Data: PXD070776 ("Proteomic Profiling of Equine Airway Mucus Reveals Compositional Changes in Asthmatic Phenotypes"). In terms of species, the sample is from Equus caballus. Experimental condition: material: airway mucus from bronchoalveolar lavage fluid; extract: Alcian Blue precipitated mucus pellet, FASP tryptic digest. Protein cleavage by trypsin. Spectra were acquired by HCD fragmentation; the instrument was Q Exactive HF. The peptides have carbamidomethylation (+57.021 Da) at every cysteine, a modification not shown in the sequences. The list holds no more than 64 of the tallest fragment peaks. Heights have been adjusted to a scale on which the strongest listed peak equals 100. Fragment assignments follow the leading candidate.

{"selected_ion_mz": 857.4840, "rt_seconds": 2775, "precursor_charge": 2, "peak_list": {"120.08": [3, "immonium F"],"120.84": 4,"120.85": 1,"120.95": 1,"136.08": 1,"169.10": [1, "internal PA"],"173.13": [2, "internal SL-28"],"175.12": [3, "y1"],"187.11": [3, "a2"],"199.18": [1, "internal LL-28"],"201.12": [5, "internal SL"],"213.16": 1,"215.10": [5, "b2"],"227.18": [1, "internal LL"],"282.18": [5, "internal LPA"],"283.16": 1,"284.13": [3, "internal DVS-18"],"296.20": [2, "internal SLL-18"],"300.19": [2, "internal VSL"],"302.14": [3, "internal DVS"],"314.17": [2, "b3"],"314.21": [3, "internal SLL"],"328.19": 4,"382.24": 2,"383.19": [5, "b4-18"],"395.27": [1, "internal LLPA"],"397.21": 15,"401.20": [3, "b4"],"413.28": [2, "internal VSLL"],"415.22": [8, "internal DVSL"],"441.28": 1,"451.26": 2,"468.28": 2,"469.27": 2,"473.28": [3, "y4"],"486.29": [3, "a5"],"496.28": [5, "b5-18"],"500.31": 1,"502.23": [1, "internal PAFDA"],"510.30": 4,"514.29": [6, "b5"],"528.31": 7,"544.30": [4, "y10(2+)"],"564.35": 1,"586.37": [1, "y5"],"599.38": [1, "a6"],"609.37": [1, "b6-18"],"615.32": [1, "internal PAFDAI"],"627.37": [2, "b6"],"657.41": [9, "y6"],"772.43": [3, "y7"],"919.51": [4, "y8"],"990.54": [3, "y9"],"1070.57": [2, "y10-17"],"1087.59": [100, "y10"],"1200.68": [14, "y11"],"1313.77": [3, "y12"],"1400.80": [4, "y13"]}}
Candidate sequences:
1. VDVSLLPAFDAIGQLR 99%
Modified residues: none | Formula: C78H128N20O23 | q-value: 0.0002 | Taxon: Equus caballus | Neutral mass: 1712.953 Da | Residues the ladder does not order: V1-D2, G13-L15